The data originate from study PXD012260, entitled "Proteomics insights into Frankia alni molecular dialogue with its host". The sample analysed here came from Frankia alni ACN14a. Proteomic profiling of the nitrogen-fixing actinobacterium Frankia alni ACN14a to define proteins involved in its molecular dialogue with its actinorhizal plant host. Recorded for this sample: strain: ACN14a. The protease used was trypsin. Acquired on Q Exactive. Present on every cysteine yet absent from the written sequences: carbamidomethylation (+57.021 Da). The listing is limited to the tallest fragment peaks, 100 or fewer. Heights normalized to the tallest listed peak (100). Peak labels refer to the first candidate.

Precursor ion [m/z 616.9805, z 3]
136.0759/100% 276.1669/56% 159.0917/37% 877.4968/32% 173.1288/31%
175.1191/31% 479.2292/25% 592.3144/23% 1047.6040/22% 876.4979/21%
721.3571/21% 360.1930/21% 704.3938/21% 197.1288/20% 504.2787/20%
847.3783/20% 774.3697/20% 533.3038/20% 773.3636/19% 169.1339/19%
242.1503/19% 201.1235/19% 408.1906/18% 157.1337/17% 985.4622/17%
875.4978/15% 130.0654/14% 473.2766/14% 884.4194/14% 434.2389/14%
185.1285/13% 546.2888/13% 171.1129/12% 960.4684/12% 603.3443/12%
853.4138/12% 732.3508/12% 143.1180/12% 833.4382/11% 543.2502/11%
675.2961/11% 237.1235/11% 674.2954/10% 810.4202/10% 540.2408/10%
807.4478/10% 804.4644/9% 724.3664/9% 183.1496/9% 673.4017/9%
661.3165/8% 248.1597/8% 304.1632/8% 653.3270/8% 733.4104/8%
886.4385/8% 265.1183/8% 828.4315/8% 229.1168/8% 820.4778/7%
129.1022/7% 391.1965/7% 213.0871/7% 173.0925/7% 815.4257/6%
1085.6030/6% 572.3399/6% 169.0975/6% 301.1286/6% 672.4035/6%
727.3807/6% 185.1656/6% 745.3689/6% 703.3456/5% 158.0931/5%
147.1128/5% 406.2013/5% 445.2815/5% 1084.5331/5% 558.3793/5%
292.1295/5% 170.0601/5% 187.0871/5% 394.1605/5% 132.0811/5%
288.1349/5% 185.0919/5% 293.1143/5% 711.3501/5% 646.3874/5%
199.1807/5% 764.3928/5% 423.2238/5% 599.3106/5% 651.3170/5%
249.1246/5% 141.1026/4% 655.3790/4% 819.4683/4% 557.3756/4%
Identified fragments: imm Y = 136.08, y4 = 479.23, y5 = 592.31, y6 = 721.36, int(YPV) = 360.19, y3 = 408.19, y8 = 985.46, int(PVYL) = 473.28, y7 = 884.42, y2 = 248.16, y1-H2O = 129.10, int(PVYLV) = 572.34, y6-H2O = 703.35, y1 = 147.11, y9 = 1084.53, b3 = 292.13, int(TYE) = 394.16, b7 = 764.39, y10++ = 599.31, b6 = 651.32
Call: GAYPVYLVTYEIACTK with an M+1 precursor
Confidence: good, 90%
PTMs: only the fixed ones | Elemental formula: C86H130N18O25S | Calculated mass: 1846.9175 Da | Neutral mass: 1847.920 Da (M+1 peak) | Order not shown by the fragments: G1-Y3, P4-Y6
Apparently also in the isolation window: SLTFTPDPIAASLVTSAR [z=3] - y1 = 175.12, b2 = 201.12, y4 = 434.24, y5 = 533.30, y6 = 646.39, y9 = 875.50